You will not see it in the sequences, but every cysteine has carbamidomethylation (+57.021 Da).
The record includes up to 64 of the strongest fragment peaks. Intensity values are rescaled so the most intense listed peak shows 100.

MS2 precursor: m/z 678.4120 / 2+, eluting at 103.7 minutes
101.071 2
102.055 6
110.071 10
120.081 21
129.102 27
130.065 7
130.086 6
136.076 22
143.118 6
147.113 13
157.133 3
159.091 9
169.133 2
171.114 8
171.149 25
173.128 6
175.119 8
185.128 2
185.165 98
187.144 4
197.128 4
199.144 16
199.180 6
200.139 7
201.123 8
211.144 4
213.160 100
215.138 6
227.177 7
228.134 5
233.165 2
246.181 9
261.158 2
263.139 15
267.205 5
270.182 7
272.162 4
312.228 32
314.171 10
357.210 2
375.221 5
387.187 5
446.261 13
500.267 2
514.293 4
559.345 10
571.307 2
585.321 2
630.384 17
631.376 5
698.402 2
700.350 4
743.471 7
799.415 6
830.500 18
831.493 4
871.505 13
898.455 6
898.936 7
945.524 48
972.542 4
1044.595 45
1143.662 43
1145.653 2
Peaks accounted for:
m/z 213.160: b2
m/z 185.165: a2
m/z 945.524: y9
m/z 1044.595: y10
m/z 1143.662: y11
m/z 312.228: b3
m/z 129.102: y1-H2O
m/z 171.149: int. VV-CO
m/z 830.500: y8
m/z 630.384: y6
m/z 199.144: int. VV
m/z 147.113: y1
m/z 446.261: y4
m/z 559.345: y5
m/z 314.171: int. VVD
m/z 246.181: y2
m/z 201.123: int. SL
m/z 743.471: y7
m/z 102.055: imm(E)
m/z 130.086: y1-NH3
m/z 173.128: int. SL-CO
m/z 387.187: int. DSLA
m/z 375.221: y3
m/z 272.162: int. SLA
m/z 157.133: int. LA-CO
m/z 185.128: int. LA
m/z 357.210: y3-H2O
Candidates, best first:
  LVVVDSLALAEVK (0.99)
Modified residues: none | Calculated mass: 1354.8072 Da | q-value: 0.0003 | Neutral mass: 1354.809 Da | Order taken from the database: L1-V2

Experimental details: The protease used was trypsin.